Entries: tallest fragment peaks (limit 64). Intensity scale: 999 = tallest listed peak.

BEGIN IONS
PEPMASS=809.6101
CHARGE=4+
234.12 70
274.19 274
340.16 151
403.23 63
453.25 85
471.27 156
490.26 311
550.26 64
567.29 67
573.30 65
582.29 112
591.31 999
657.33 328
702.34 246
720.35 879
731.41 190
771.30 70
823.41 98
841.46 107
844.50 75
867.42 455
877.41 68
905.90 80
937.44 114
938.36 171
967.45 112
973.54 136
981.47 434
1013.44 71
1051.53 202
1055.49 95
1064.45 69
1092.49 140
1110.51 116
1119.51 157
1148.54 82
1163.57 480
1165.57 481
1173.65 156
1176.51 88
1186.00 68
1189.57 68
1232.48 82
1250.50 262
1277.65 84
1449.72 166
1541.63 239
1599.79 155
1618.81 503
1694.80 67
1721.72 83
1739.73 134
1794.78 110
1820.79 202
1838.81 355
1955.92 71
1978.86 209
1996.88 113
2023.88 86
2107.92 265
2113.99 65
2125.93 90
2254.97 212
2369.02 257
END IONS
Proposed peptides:
- ADGDTPHDEPSQPGHPTVWTENFETSEVR [99%]
Mods: none | Chemical formula: C138H199N39O52 | Monoisotopic mass: 3234.4126 Da | Bonds covered: 14 of 28 | Source protein: Uncharacterized protein (SRIMR7_36850, A0ABY3ZC72) | Location: 39-67 | Measured neutral mass: 3234.411 Da
Peaks accounted for: 274.19 y2+, 403.23 y3+, 490.26 y4+, 573.30 y5-H2O+, 591.31 y5+, 702.34 y6-H2O+, 720.35 y6+, 867.42 y7+, 938.36 b9+, 981.47 y8+, 1110.51 y9+, 1232.48 b12-H2O+, 1250.50 b12+, 1541.63 b15+, 1694.80 y14+, 1721.72 b17-H2O+, 1739.73 b17+, 1820.79 b18-H2O+, 1838.81 b18+, 2107.92 b20-H2O+, 2113.99 y18+, 2125.93 b20+, 2254.97 b21+, 2369.02 b22+

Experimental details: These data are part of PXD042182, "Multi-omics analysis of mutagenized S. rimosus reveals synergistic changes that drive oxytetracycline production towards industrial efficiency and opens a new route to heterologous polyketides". The biological source of the sample is Streptomyces rimosus subsp. rimosus. Experimental condition: material: cells. Enzyme: trypsin. Run on Q Exactive HF. Where isotope peaks gave a fragment's charge, it was converted to its singly charged m/z.